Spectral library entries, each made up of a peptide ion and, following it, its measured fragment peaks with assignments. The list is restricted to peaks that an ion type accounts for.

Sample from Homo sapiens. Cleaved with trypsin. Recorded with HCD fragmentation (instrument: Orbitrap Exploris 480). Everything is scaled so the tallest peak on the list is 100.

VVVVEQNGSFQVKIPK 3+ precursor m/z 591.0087
120.081 8 immonium F
129.102 22 y1-H2O
130.086 6 y1-NH3
147.113 12 y1
171.149 100 a2
199.144 66 b2
201.124 4 int. VE-CO
226.155 9 y2-H2O
229.118 4 int. VE
240.098 7 int. EQ-H2O
244.165 58 y2
258.109 5 int. EQ
298.212 11 b3
328.188 3 int. VVE
357.177 3 int. VEQ
357.249 8 y3
485.343 6 y4
559.323 3 y10²⁺
584.412 3 y5
614.840 7 y11-NH3²⁺
623.348 3 y11²⁺
678.865 7 y12-H2O²⁺
679.357 5 y12-NH3²⁺
687.871 7 y12²⁺
712.473 3 y6
737.407 7 y13²⁺
786.938 5 y14²⁺
1003.592 6 y9
1117.628 7 y10
1228.656 3 y11-NH3
1374.736 4 y12
ID confidence: secure

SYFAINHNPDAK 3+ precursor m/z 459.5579
120.080 54 immonium F
129.102 34 y1-H2O
130.086 12 y1-NH3
136.075 51 immonium Y
147.112 19 y1
191.117 10 int. FA-CO
200.139 5 y2-H2O
213.087 2 int. PD
218.149 31 y2
219.112 11 int. FA
223.107 100 a2
251.101 8 b2
252.108 13 int. NH
365.194 4 int. INH
366.150 5 int. NHN
430.224 11 y4
454.734 6 y8²⁺
479.237 5 int. INHN
481.736 3 y9-NH3²⁺
490.249 7 y9²⁺
544.274 8 y5
563.786 5 y10²⁺
663.313 2 y6-H2O
681.330 7 y6
778.342 3 y7-NH3
795.372 11 y7
908.456 5 y8
ID confidence: secure

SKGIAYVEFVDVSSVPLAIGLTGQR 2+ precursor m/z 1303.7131
136.076 7 immonium Y
171.114 4 int. GI
175.120 10 y1
216.134 7 b2
242.151 7 int. GIA
273.156 5 b3
358.245 8 a4
360.199 5 y3
386.239 7 b4
405.213 5 int. GIAY
429.282 6 a5
457.278 13 b5
461.248 7 y4
574.326 3 y5
592.350 6 a6
602.335 4 b6-H2O
620.342 17 b6
631.352 25 y6
691.412 8 a7
719.410 25 b7
744.437 7 y7
815.475 9 y8
830.442 5 b8-H2O
848.451 15 b8
995.523 17 b9
1008.591 4 y10-NH3
1025.611 100 y10
1094.585 19 b10
1124.678 15 y11
1209.622 15 b11
1211.714 23 y12
1294.700 5 precursor-H2O²⁺
1298.741 56 y13
1395.699 5 b13
1397.810 36 y14
1465.711 4 b14-NH3
1482.750 6 b14
1512.832 56 y15
1563.802 8 b15-H2O
1581.829 12 b15
1611.897 28 y16
1758.985 32 y17
1871.010 5 y18-NH3
1888.019 40 y18
1987.103 19 y19
2221.179 11 y21
ID confidence: secure

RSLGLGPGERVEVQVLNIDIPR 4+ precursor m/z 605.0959
143.118 15 int. LG-CO
171.113 7 int. LG
173.129 7 int. SL-CO
175.120 23 y1
183.113 10 int. SL-H2O
200.139 15 int. VQ-CO
201.124 7 int. SL
228.134 18 int. VQ
255.145 14 y2-NH3
272.172 17 y2
385.256 37 y3
414.246 6 b4
500.282 41 y4
584.355 11 b6
613.366 22 y5
626.343 39 b12²⁺
675.878 41 b13²⁺
710.385 10 y6-NH3
727.410 68 y6
739.907 100 b14²⁺
789.443 52 b15²⁺
823.467 9 y7-NH3
840.494 21 y7
845.983 12 b16²⁺
903.007 18 b17²⁺
939.568 6 y8
ID confidence: secure